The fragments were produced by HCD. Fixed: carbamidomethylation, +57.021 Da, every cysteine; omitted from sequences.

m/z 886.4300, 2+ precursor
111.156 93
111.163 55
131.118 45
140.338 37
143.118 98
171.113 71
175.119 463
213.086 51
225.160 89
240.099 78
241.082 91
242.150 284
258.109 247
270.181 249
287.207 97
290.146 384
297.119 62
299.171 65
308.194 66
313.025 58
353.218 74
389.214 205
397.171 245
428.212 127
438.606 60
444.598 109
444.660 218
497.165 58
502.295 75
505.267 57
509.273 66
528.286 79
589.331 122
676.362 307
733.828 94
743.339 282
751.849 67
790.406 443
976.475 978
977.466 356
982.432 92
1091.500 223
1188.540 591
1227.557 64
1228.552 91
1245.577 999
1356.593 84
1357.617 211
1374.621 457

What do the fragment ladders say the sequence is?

With a charge of 2+, the precursor at m/z 886.4300 amounts to 1770.845 Da as a neutral molecule.

y ions in order from the C-terminus, measured from water plus a proton (19.018):
y1 175.119: +156.101 = R
y2 290.146: +115.027 = D
y3 389.214: +99.068 = V
y4 502.295: +113.081 = L/I
y5 589.331: +87.036 = S
y6 676.362: +87.031 = S
y7 790.406: +114.044 = N
y 976.475: +186.069 = possibly W, or A + D, or E + G (order not shown)
y 1091.500: +115.025 = D
y 1188.540: +97.040 = P
y 1245.577: +57.037 = G
y 1374.621: +129.044 = E
Remaining mass between the last y ion and MH+: 397.23 = unidentified residues

Here is the b series, read from the N-terminus and starting from a proton (1.007):
b 270.181: +269.174 = possibly L/I + R (order not shown)
b 982.432: +712.251 = unidentified residues

Between the cleavages of b 270.181 and y 1374.621, by the precursor mass: 128.06 = Q

Result: (269.174 Da)QEGPD(186.069 Da)NSSLVDR, incomplete where a mass is shown. Read L as L or I.

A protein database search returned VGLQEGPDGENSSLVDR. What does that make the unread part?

VGL accounts for the 269.174 gap (calc. 269.174).
GE accounts for the 186.069 gap (calc. 186.064).
Calculated mass 1770.838 Da; observed 1770.845 Da.

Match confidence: 0.99
Labelled peaks: 143.118 int GL-CO, 171.113 int GL, 175.119 y1, 213.086 int PD, 240.099 int QE-H2O, 242.150 int LQ, 258.109 int QE, 270.181 b3, 290.146 y2, 299.171 int GLQ, 389.214 y3, 428.212 int GLQE, 502.295 y4, 509.273 b5-H2O, 589.331 y5, 676.362 y6, 743.339 y14-NH3^2+, 751.849 y14^2+, 790.406 y7, 976.475 y9, 982.432 b10, 1091.500 y10, 1188.540 y11, 1227.557 y12-H2O, 1228.552 y12-NH3, 1245.577 y12, 1356.593 y13-H2O, 1374.621 y13